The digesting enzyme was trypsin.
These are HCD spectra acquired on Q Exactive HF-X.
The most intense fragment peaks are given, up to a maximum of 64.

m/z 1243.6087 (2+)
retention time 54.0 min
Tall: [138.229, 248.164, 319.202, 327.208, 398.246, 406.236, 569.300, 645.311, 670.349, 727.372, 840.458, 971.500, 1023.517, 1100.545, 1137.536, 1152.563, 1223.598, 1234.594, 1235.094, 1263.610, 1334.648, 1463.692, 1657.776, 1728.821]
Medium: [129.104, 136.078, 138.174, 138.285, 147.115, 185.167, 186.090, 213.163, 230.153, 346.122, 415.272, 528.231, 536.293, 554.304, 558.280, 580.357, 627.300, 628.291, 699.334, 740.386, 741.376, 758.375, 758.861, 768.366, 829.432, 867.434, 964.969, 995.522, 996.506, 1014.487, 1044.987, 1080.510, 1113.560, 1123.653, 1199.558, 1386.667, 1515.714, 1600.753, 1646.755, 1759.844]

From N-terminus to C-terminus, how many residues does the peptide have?
Number of residues: 23.

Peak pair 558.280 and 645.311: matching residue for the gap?
That is a gap of 87.031, so it matches serine (S) (residue mass 87.032).

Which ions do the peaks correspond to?
129.104: y1-H2O
136.078: Imm-Y
147.115: y1
185.167: a2
186.090: int(NA)
213.163: b2
230.153: y2-H2O
248.164: y2
319.202: y3
327.208: b3
346.122: int(NAC(cam))
398.246: b4
406.236: y4
558.280: b5
569.300: y5
627.300: b6-H2O
628.291: b6-NH3
645.311: b6
670.349: y6
727.372: y7
740.386: b7-H2O
741.376: b7-NH3
829.432: b8
840.458: y8
964.969: y18^2+
971.500: y9
995.522: a10
1023.517: b10
1044.987: y19^2+
1080.510: y20^2+
1100.545: y10
1137.536: y21^2+
1152.563: b11
1223.598: b12
1234.594: prec-H2O^2+
1235.094: prec-NH3^2+
1263.610: y11
1334.648: y12
1386.667: b13
1463.692: y13
1515.714: b14
1600.753: y14
1646.755: b15
1657.776: y15
1728.821: y16
1759.844: b16

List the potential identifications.
VINAC(cam)SIAGHEAYEMLGTYSATK
Match confidence: 0.99

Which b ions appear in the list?
b2, b3, b4, b5, b6, b8, b10, b11, b12, b13, b14, b15 and b16.

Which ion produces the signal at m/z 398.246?
m/z: 398.246 | Ion: b4 | Description: the first 4 residues (VINA), charge 1+